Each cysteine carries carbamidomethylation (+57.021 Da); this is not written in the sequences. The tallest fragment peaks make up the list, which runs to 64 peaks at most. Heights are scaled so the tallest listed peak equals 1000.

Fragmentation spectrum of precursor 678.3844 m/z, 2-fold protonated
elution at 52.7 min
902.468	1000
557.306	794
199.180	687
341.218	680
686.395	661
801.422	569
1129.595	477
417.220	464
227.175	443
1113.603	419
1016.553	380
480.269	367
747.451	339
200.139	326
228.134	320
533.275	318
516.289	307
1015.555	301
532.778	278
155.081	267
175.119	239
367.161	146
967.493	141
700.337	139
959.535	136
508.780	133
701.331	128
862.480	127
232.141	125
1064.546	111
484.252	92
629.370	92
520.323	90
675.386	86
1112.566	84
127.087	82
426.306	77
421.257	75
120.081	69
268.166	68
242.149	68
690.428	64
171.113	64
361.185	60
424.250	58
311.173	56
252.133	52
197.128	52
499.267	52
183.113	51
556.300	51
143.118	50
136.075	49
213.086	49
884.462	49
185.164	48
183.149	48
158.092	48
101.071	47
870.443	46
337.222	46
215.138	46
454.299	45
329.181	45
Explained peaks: 175.119 = y(1) +R, 232.141 = y(2) +G, 417.220 = y(4) +GQ, 516.289 = y(5) +V, 629.370 = y(6) +L, 686.395 = y(7) +G, 801.422 = y(8) +D, 902.468 = y(9) +T, 1015.555 = y(10) +L, 1129.595 = y(11) +N, 227.175 = b(2) +LL, 341.218 = b(3) +N, 454.299 = b(4) +L, 158.092 = y(1)-NH3, 499.267 = y(5)-NH3, 884.462 = y(9)-H2O, 1112.566 = y(11)-NH3, 556.300 = y(11)-H2O^2, 199.180 = a(2), 426.306 = a(4), 143.118 = internal GL-CO, 171.113 = internal GL, 197.128 = internal LT-H2O, 200.139 = internal LN-CO, 215.138 = internal LT, 228.134 = internal LN, 311.173 = internal NLT-H2O, 329.181 = internal NLT, 101.071 = immonium Q
First choice: LLNLTDGLVGQGR
Assignment confidence: confident
Explained intensity: 58%; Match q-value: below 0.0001; Species: Frankia alni; Observed mass: 1354.754 Da
Probably co-isolated: GAIPGPDGGLVFVR [z=2] - 242.149 = b(3), 421.257 = y(3), 520.323 = y(4), 690.428 = y(6), 747.451 = y(7), 862.480 = y(8), 959.535 = y(9), 1016.553 = y(10), 1113.603 = y(11)

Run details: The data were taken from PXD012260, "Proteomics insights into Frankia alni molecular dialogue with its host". Species sampled: Frankia alni ACN14a. Sample conditions: strain: ACN14a. Proteins were subjected to digestion with trypsin. Tandem mass spectra were obtained on Q Exactive.